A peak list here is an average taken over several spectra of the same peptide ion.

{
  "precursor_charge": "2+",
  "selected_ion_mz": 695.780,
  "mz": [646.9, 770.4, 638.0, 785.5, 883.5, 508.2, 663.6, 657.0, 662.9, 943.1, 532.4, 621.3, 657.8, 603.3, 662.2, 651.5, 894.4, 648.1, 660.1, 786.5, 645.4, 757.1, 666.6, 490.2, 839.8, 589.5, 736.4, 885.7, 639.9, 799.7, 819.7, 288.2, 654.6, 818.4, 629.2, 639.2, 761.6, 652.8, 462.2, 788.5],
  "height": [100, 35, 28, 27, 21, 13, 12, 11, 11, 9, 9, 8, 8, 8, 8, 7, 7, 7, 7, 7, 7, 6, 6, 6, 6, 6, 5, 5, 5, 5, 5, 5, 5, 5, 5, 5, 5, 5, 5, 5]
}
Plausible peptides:
* DGDGYIS[Phospho]ADELR | near certain, 99%
Calculated monoisotopic mass: 1389.5450 Da
Matched intensity: 53%
Protein: Calmodulin (CAM, P62203)
Protein positions: 96-107
Organism: Plasmodium falciparum
Order taken from the database: D1-Y5, S7-A8, D9-R12
Peak annotations: 646.9 [parent-H3PO4++]; 770.4 [y6+]; 785.5 [y7-H3PO4+]; 883.5 [y7+]; 508.2 [b5+]; 532.4 [y4+]; 621.3 [b6+]; 603.3 [y5+ or b6-H2O+]; 786.5 [y7-H3PO4+ iso1]; 490.2 [b5-H2O+]; 589.5 [y11-H3PO4++]

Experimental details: The sample was taken from Plasmodium falciparum. The technique used to fragment the peptides was CID. MS2 resolution: low (0.5 m/z tolerance).